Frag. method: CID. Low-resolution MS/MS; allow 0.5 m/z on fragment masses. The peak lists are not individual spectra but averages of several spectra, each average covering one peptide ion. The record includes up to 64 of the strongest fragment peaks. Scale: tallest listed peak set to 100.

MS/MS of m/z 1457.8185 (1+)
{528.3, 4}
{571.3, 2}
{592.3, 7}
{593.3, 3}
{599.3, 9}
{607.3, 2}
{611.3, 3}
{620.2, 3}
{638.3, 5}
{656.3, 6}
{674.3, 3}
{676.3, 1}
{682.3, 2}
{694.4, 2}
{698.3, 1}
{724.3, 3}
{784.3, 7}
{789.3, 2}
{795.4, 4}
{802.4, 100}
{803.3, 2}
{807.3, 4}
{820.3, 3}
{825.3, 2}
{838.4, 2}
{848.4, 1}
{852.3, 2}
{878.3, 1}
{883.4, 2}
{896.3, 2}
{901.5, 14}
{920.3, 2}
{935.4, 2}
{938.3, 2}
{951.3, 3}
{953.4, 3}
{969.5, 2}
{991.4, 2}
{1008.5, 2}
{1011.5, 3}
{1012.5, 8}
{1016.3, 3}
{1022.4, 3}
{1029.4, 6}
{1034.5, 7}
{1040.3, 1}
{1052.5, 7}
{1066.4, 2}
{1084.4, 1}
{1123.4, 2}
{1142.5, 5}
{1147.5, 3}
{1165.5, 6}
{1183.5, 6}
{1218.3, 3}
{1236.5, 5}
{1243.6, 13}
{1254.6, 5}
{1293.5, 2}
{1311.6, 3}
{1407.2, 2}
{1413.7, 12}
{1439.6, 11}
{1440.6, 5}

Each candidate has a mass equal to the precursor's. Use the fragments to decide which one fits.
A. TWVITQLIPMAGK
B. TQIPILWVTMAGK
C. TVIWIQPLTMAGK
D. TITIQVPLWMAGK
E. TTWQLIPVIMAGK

Option D.

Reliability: 99%
Marked peaks: y7 (802.4), y8 (901.5), y11 (1243.6), parent-H2O (1439.6), y9-NH3 (1012.5), y7 isotope (803.3)